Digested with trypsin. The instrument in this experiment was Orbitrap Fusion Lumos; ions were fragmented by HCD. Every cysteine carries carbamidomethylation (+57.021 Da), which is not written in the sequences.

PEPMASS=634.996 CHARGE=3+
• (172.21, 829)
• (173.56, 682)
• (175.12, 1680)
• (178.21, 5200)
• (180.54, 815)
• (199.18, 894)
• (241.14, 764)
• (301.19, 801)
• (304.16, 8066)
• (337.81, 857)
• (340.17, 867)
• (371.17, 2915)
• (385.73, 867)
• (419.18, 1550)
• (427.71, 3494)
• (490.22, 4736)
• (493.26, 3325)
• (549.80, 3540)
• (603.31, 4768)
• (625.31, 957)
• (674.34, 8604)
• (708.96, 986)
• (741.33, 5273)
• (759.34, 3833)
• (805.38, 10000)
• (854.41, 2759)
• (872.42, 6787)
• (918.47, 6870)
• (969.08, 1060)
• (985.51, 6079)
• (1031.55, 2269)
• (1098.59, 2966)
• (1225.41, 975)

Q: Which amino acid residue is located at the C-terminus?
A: It is arginine (R).

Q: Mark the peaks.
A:
175.12 y1 +R
304.16 y2 +E
419.18 y3 +D
490.22 y4 +A
603.31 y5 +L
674.34 y6 +A
805.38 y7 +M
918.47 y8 +L
1031.55 y9 +L
759.34 b7
872.42 b8 +I
985.51 b9 +L
493.26 b9^2
1098.59 b10 +L
549.80 b10^2
741.33 b7-H2O
371.17 b7-H2O^2
854.41 b8-H2O
427.71 b8-H2O^2

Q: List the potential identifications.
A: HISNGYSILLMALADER
ID confidence: 99%

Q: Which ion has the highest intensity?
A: Assignment for m/z 805.38: y7, i.e. the last 7 residues (MALADER), charge 1+.